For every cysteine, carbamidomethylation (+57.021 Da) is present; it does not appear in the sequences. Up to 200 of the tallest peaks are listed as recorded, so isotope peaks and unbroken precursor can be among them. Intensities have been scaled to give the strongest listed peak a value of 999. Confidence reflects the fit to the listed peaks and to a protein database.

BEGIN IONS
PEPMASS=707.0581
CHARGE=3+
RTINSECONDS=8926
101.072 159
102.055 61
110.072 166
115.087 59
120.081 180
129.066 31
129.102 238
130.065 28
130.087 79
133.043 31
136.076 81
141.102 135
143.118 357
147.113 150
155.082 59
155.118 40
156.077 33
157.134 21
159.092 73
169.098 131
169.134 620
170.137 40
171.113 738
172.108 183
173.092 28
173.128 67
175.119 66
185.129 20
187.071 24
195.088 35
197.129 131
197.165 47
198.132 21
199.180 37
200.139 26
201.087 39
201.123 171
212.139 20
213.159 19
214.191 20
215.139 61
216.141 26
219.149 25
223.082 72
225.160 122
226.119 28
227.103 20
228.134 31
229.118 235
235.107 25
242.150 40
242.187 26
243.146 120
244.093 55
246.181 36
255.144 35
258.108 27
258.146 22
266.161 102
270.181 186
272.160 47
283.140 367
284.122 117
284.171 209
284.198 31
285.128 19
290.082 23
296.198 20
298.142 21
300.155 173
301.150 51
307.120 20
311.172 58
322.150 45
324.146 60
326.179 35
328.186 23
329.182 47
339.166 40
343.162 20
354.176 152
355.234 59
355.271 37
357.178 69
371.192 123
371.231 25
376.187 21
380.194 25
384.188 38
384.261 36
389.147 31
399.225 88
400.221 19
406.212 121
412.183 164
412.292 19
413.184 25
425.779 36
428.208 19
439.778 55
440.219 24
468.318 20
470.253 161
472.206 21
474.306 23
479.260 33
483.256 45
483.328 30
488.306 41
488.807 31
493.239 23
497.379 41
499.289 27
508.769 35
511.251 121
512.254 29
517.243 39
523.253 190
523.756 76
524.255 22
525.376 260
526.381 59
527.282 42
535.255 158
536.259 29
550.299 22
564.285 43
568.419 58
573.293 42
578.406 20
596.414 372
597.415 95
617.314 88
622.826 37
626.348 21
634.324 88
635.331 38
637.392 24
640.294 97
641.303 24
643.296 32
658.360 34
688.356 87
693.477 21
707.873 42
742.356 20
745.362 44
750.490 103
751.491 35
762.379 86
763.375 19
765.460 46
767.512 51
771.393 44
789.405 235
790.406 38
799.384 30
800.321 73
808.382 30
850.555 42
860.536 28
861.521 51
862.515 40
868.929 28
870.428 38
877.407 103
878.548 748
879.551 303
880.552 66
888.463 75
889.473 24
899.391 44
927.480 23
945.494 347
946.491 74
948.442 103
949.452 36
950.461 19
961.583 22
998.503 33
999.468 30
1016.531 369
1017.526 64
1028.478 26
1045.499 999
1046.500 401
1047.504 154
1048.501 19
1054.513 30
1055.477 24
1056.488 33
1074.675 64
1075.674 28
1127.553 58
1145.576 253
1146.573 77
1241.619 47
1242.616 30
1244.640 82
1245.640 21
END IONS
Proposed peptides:
  KLLGIAPGQPVPADQVECVK 0.99
Mods: only the fixed ones
Calculated monoisotopic mass: 2118.1507 Da
Precursor error: +0.8 ppm
Explained intensity: 49%
From protein: Hydantoinase B/oxoprolinase (L490_2794, A0ABR4RJK1)
Position in protein: 48-67
Protein's organism: Bordetella bronchiseptica
Measured neutral mass: 2118.152 Da
Fragment matches:
immonium Q 101.072
immonium E 102.055
y1-H2O 129.102
y1-NH3 130.087
immonium C(cam) 133.043
y1 147.113
b3-H2O²⁺ 169.134
a2 214.191
b2-NH3 225.160
APG internal 226.119
GIA internal 242.150
b2 242.187
y2 246.181
PGQ internal 283.140
PAD internal 284.122
LLG internal 284.198
PAD internal 13C 285.128
QVE-H2O internal 339.166
DQV internal 343.162
APGQ internal 354.176
LGIA internal 355.234
b3 355.271
QVE internal 357.178
PGQP internal 380.194
VEC internal 389.147
y3 406.212
PADQ internal 412.183
b4 412.292
PADQ internal 13C 413.184
b9²⁺ 439.778
DQVE internal 472.206
PGQPV internal 479.260
b10²⁺ 488.306
b10²⁺ 13C 488.807
a5 497.379
PADQV internal 511.251
PADQV internal 13C 512.254
y4-H2O 517.243
y9²⁺ 523.253
y9²⁺ 13C 523.756
y9²⁺ 13C2 524.255
b5 525.376
b5 13C 526.381
y4 535.255
y4 13C 536.259
a6 568.419
b6-H2O 578.406
b6 596.414
b6 13C 597.415
y5 634.324
y5 13C 635.331
PADQVE internal 640.294
PADQVE internal 13C 641.303
y6-NH3 745.362
b8 750.490
b8 13C 751.491
y6 762.379
y6 13C 763.375
a9 850.555
b9-H2O 860.536
b9-NH3 861.521
y7 877.407
b9 878.548
b9 13C 879.551
b9 13C2 880.552
y8 948.442
y8 13C 949.452
y8 13C2 950.461
y9-NH3 1028.478
y9 1045.499
y9 13C 1046.500
y9 13C2 1047.504
y9 13C3 1048.501
b11 1074.675
b11 13C 1075.674
y11 1241.619
y11 13C 1242.616
Another precursor seems to contribute: VAVEAGVTAFWHK [z=2] - b2 171.113, b3 270.181, y2 284.171, b4 399.225, y3 470.253, b6 527.282, b7 626.348, y5 688.356, y6 789.405, y8 945.494, y9 1016.531, y10 1145.576, y11 1244.640

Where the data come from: In terms of species, the sample is from Bordetella bronchiseptica. Experimental condition: material: cells; medium: Stainer-Scholte medium. Protease used: trypsin. MS instrument: Q Exactive.